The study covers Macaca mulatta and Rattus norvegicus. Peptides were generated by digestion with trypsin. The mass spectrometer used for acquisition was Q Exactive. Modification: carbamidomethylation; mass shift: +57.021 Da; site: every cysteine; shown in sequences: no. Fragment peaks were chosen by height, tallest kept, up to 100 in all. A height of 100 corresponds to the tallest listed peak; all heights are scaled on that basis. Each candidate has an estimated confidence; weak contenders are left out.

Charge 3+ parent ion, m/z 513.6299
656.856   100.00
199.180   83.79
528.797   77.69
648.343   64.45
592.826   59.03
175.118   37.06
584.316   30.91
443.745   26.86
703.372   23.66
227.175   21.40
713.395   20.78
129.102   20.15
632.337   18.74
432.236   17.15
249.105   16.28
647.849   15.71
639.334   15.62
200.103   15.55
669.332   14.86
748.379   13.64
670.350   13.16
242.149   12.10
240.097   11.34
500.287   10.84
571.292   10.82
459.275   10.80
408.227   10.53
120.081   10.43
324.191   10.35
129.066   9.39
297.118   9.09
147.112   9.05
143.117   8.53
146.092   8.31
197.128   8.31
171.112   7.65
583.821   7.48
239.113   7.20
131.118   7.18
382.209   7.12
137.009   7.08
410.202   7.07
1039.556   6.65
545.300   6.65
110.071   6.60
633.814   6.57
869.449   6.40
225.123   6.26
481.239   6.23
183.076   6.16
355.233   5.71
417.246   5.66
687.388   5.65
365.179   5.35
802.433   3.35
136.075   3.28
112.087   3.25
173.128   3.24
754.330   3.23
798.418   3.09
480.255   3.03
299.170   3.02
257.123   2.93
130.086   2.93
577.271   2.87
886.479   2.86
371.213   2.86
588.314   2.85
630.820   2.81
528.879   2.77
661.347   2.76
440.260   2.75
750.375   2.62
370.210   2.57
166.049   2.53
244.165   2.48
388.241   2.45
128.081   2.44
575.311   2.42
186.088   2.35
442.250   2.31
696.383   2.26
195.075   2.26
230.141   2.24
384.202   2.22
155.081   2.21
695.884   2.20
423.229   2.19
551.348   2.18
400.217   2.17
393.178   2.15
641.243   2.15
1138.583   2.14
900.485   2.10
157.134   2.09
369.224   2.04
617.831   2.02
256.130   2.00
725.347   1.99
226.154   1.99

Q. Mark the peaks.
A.
immonium R-NH3	112.087
int AG	129.066
int GL-CO	143.117
int GL	171.112
y1	175.118
int QG	186.088
a2	199.180
int AQ	200.103
b2	227.175
y4^2+	230.141
int LQ	242.149
int QQ	257.123
int QGL	299.170
b3	355.233
int LQQ	370.210
y3-NH3	371.213
y3	388.241
y7^2+	408.227
y4-NH3	442.250
y8^2+	443.745
y4	459.275
y9^2+	500.287
y10^2+	528.797
y5-NH3	571.292
y11-H2O^2+	583.821
y11-NH3^2+	584.316
y5	588.314
y11^2+	592.826
y12-H2O^2+	647.849
y12-NH3^2+	648.343
y12^2+	656.856
y6	687.388
y13^2+	713.395
y7-NH3	798.418
y8-NH3	869.449
y8	886.479
y10-NH3	1039.556

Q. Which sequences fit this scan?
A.
1) LLQQGLAQVEAGRR: 99%

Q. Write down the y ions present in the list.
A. y1, y3, y4, y5, y6, y7, y8, y9, y10, y11, y12 and y13.